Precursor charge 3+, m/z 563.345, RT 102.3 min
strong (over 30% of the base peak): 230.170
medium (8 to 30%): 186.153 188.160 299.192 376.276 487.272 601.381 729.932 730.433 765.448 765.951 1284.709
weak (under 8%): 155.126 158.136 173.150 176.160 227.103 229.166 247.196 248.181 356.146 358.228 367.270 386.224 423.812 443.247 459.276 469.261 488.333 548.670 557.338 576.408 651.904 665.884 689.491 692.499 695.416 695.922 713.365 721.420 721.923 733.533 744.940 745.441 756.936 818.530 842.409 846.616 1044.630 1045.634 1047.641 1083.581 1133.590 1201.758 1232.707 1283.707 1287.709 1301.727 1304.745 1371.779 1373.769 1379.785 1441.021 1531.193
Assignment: [TMT6plex]-QEPEELK[TMT6plex]K[TMT6plex] [0.99]
Mods: a TMT 6/10/11-plex tag on the N-terminus, a TMT 6/10/11-plex tag on K7 and a TMT 6/10/11-plex tag on K8
Matched intensity: 43%
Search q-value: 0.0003
Protein: Outer dynein arm-docking complex subunit 4 (ODAD4, Q96NG3)
Precursor neutral mass: 1687.013 Da
Order not fixed by the main ion series: P3-E4
Peak labels: tag ion 230.170; y6++ 601.381; y1 376.276; b2 487.272; y3++ 423.812; y4++ 488.333; b5 842.409; internal-EPE 356.146; y6 1201.758; a2 459.276; y2 733.533; b4 713.365; y2++ 367.270; y3 846.616; b2-H2O 469.261; p-H2O+++ 557.338; b1 358.228

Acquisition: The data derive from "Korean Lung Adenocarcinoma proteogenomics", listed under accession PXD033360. The sample was obtained from Homo sapiens. Proteogenomic study of lung adenocarcinoma in never-smokers lacking EGFR and ALK alterations, integrating genome, transcriptome and TMT-based proteome and phosphoproteome of tumors and adjacent normal tissue. Tumors were classified into proliferation, immune, angiogenesis and metabolism subgroups with distinct outcomes. Each run is one high-pH fraction of a TMT 10-plex set mixing several patients' samples. Conditions of this sample: material: lung tissue; clinical group: never-smoker lung adenocarcinoma without EGFR or ALK alteration; extract: tryptic peptides, high-pH reversed-phase fraction, global proteome; fraction: 19. The protein sample was treated with trypsin for digestion. The mass spectrometer used was Q Exactive, with HCD as the fragmentation method.